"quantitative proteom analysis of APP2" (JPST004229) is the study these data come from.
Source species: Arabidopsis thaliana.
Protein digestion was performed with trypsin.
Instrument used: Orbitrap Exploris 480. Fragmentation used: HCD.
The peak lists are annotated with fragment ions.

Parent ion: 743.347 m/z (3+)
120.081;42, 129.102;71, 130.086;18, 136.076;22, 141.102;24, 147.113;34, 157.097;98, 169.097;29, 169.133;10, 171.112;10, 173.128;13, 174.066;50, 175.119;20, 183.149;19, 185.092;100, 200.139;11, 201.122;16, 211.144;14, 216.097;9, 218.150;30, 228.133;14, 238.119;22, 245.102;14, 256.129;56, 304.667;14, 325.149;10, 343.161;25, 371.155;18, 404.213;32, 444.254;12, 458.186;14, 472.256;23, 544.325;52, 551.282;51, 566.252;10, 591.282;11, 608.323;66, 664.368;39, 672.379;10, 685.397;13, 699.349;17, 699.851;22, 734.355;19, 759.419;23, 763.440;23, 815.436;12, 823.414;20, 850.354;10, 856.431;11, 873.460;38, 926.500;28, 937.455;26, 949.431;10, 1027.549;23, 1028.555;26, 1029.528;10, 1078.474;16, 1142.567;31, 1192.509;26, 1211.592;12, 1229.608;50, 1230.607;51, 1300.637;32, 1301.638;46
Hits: none found
Precursor neutral mass: 2227.019 Da